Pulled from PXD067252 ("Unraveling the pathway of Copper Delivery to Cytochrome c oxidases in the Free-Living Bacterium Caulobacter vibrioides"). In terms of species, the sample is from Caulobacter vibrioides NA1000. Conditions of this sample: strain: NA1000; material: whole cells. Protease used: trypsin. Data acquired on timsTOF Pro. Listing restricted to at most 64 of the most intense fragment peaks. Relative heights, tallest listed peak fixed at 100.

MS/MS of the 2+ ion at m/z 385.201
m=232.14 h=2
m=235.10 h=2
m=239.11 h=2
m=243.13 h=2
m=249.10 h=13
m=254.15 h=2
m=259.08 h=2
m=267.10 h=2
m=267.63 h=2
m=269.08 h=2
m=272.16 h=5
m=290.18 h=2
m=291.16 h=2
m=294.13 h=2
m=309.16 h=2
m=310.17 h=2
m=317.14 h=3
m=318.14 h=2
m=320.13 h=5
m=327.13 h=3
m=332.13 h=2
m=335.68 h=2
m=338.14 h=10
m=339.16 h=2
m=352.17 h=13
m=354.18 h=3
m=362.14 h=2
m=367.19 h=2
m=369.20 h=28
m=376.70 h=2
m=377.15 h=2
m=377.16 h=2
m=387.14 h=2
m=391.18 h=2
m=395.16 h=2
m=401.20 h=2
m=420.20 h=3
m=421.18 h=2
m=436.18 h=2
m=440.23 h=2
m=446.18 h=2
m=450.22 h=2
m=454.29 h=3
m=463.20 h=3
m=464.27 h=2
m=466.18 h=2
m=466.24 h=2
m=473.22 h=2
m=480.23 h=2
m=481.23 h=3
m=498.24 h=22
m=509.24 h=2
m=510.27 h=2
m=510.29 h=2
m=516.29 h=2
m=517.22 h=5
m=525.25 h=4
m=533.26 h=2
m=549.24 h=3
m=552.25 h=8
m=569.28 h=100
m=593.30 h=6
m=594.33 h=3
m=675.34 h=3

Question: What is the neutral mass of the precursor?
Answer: With 1.00728 as the proton mass, (m/z − 1.00728) × 2 = 768.387 Da.

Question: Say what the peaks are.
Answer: y5 (569.28); y3 (369.20); y4 (498.24); y3-17 (352.17); int AEH (338.14); y5-17 (552.25); b3 (272.16); int AEH-18 (320.13); int AEHG (395.16); y4-18 (480.23); b3-18 (254.15); b4 (401.20); y2 (232.14)

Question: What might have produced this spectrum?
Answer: SIAEHGR, probability 98%

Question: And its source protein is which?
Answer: Glyceraldehyde 3-phosphate dehydrogenase (CCNA_03358, A0A0H3CEP3), residues 20 to 26.

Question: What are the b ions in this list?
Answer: b3 and b4.

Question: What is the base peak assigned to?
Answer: m/z 569.28 is due to y5, that is, the last 5 residues (AEHGR), charge 1+.

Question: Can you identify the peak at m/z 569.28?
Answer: At m/z 569.28 the ion is y5, which denotes the last 5 residues (AEHGR), charge 1+.